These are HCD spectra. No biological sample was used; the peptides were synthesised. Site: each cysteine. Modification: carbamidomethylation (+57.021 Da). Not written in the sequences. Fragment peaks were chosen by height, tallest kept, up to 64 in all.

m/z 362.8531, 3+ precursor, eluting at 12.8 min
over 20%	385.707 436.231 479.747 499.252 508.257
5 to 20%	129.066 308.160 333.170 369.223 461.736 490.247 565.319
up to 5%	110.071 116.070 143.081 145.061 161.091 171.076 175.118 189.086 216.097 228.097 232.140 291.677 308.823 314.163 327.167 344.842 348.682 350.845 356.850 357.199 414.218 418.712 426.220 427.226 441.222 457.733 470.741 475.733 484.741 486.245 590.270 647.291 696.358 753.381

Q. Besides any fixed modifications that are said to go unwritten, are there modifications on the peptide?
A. No, nothing to report.

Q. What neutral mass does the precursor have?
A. Neutral mass: 1085.537 Da; formula: (m/z − 1.00728) × 3.

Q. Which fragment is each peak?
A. 175.118 [y1]; 369.223 [y3]; 291.677 [y5^2]; 357.199 [y6^2]; 385.707 [y7^2]; 436.231 [y8^2]; 479.747 [y9^2]; 508.257 [y10^2]; 129.066 [b2]; 216.097 [b3]; 565.319 [y5-NH3]; 696.358 [y6-NH3]; 348.682 [y6-NH3^2]; 753.381 [y7-NH3]; 427.226 [y8-H2O^2]; 470.741 [y9-H2O^2]; 499.252 [y10-H2O^2]; 356.850 [prec-H2O^3]; 145.061 [int GS]; 161.091 [int ST-CO]; 171.076 [int ST-H2O]; 189.086 [int ST]

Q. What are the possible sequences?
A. AGSTGMGRPPR - 99%

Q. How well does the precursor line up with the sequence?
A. Theoretical m/z 362.8539; mass error -2.3 ppm.

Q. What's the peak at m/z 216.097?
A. That peak, m/z 216.097, is b3: the first 3 residues (AGS), charge 1+.